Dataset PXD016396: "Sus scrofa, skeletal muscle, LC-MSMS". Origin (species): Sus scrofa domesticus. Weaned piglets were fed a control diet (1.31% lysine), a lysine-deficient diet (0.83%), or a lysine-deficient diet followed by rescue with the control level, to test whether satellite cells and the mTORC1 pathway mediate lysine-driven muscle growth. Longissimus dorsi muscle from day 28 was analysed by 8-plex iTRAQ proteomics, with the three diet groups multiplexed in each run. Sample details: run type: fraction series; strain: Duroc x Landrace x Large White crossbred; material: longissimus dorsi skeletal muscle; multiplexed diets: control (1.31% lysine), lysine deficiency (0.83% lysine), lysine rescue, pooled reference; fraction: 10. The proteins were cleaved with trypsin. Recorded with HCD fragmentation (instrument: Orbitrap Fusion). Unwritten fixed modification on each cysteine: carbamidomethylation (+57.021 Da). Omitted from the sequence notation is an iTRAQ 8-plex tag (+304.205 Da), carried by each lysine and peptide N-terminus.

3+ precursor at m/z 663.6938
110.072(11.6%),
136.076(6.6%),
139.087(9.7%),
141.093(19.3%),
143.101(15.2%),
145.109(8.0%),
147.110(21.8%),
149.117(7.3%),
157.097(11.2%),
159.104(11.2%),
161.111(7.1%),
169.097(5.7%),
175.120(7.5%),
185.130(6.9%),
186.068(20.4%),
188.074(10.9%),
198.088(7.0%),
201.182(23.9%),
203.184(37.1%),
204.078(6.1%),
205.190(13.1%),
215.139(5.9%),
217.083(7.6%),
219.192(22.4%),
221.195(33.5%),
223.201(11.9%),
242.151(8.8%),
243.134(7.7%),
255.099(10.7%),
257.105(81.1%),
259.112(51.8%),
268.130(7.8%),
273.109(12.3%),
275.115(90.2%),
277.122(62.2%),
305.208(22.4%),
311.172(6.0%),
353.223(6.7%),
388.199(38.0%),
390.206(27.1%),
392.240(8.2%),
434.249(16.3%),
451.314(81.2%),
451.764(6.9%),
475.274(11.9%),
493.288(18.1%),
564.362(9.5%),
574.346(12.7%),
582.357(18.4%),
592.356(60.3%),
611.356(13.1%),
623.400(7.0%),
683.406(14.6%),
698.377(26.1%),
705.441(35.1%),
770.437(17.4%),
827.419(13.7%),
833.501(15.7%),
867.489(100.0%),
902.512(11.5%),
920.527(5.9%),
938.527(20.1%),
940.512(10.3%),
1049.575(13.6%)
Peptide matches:
1) STVLQSELESCK: 99%
Modifications: only the fixed ones; Molecular formula: C70[13C]14H145N21[15N]2O29S; Theoretical neutral mass: 1988.0710 Da; Share of listed intensity explained: 26%; Bonds covered: 11 of 11; Measured neutral mass: 1988.060 Da
Fragment assignments: b(1) at 392.240, y(1) at 451.314, b(2)-H2O at 475.274, b(2) at 493.288, a(3) at 564.362, b(3)-H2O at 574.346, b(3) at 592.356, y(2) at 611.356, y(3) at 698.377, b(4) at 705.441, y(4) at 827.419, b(5) at 833.501, b(6)-H2O at 902.512, b(6) at 920.527, y(5) at 940.512, b(7) at 1049.575